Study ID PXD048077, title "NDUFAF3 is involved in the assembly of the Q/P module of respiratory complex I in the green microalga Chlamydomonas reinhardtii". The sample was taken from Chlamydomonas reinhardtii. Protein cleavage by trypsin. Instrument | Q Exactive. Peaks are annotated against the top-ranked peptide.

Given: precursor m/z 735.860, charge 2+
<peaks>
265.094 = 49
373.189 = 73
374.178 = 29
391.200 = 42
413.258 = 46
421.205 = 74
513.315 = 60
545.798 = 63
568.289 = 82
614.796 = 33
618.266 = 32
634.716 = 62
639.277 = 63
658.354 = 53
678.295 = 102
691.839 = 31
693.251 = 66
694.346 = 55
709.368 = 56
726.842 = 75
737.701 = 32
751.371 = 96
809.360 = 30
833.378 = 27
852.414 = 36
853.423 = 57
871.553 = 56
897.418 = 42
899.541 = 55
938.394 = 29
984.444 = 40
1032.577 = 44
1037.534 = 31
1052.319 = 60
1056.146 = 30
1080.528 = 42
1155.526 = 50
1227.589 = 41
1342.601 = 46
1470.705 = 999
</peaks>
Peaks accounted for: 373.19: b(3)-H2O, 374.18: b(3)-NH3, 391.20: b(3), 694.35: y(5), 726.84: parent-H2O 2+, 751.37: y(6), 852.41: y(7), 1080.53: y(9), 1227.59: y(10), 1342.60: y(11), 1470.71: parent
Interpretation: KDFPMTGYQEVR
Reliability: 0.99
Competing matches: none
Modifications: none | Formula: C65H99N17O20S | Intensity explained: 51% | Bond coverage: 6 of 11 | Residues the ladder does not order: P4-M5, Y8-R12